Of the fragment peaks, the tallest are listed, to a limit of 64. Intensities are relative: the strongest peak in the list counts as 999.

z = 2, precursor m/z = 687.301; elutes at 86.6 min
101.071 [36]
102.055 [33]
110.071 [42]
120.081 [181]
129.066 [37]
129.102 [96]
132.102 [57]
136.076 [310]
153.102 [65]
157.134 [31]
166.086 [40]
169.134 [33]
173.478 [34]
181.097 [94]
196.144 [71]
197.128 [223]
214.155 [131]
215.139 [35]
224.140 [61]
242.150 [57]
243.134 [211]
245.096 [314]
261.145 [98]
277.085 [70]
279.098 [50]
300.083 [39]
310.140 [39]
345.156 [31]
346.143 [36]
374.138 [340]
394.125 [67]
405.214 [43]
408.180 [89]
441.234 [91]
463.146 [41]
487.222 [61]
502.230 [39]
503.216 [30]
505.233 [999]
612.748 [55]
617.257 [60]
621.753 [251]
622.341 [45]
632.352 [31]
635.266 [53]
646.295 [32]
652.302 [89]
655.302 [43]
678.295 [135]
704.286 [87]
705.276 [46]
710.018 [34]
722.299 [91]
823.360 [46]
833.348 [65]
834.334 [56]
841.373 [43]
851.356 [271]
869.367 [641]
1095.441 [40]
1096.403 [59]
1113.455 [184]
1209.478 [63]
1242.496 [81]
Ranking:
1) QLYDDSFPM(ox)EI, 99%
Monoisotopic mass: 1372.5857 Da
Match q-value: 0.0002
From protein: Signal transducer and activator of transcription 1-alpha/beta (STAT1, P42224)
Taxon: Homo sapiens
Neutral mass: 1372.587 Da
Order not shown by the fragments: Q1-L2
Peak annotations: 101.071 (a_1), 102.055 (imm. E), 120.081 (imm. F), 132.102 (y_1), 136.076 (imm. Y), 214.155 (a_2), 224.140 (b_2-H2O), 242.150 (b_2), 243.134 (y_2-H2O), 245.096 (int(PM(ox))), 261.145 (y_2), 277.085 (int(M(ox)E)), 279.098 (int(YD)), 374.138 (int(PM(ox)E)), 394.125 (int(YDD)), 405.214 (b_3), 408.180 (y_3), 441.234 (y_4-CH4SO), 487.222 (y_4-H2O), 502.230 (b_4-H2O), 503.216 (b_4-NH3), 505.233 (y_4), 617.257 (b_5-H2O), 635.266 (b_5), 652.302 (y_5), 655.302 (precursor-CH4SO²⁺), 678.295 (precursor-H2O²⁺), 704.286 (b_6-H2O), 705.276 (b_6-NH3), 722.299 (b_6), 841.373 (a_7), 851.356 (b_7-H2O), 869.367 (b_7), 1095.441 (b_9-H2O), 1113.455 (b_9), 1242.496 (b_10)

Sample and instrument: Sample source (organism): Homo sapiens. Experimental condition: run type: fraction series; strain: SK-N-MC expressing HLA-A*02:01; material: cells; health: Ewing sarcoma; treatment: interferon gamma; dose: 100 IU/mL; time: 24 h; extract: HLA class I peptides (bb7.2 immunoprecipitation); fraction: 1. Sample preparation did not include digestion with a protease. Fragmentation was carried out by HCD, with Orbitrap Fusion as the instrument.